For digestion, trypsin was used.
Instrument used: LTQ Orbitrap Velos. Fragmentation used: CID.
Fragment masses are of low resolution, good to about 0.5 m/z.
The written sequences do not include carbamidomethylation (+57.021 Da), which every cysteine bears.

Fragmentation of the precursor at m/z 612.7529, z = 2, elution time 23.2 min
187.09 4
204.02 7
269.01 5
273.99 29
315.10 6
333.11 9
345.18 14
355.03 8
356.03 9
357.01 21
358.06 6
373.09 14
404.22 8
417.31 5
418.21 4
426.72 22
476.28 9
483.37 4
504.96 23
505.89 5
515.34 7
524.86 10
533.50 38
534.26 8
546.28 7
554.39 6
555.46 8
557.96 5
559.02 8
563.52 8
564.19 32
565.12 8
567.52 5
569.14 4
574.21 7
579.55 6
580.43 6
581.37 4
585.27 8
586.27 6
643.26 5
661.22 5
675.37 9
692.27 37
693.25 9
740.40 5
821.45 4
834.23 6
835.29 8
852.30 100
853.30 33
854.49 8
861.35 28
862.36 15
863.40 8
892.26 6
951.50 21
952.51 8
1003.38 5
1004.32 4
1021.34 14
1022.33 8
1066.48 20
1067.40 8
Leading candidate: SADVCQCAEGK
Estimated confidence: 99%
Modified residues: only the fixed ones
Chemical formula: C46H77N15O20S2
Monoisotopic mass: 1223.4911 Da
Cleavages seen: 8 of 10
Observed mass: 1223.491 Da
Termini: one end was not made by the enzyme
Residues whose order the peaks leave open: S1-A2, G10-K11
Explained peaks: 852.30 is y7, 533.50 is y9++, 692.27 is y6, 853.30 is y7 13C, 564.19 is y5, 273.99 is b3, 426.72 is y7++, 951.50 is y8, 1066.48 is y9, 373.09 is b4, 1021.34 is b9, 345.18 is a4, 524.86 is y9-H2O++, 476.28 is y8++, 333.11 is y3, 693.25 is y6 13C, 835.29 is y7-NH3, 404.22 is y4, 355.03 is b4-H2O, 565.12 is y5 13C, 1022.33 is b9 13C, 952.51 is y8 13C, 1067.40 is y9 13C, 204.02 is y2, 546.28 is y5-H2O, 892.26 is b8, 315.10 is y3-H2O, 834.23 is y7-H2O, 1003.38 is b9-H2O, 661.22 is b6, 643.26 is b6-H2O, 187.09 is y2-NH3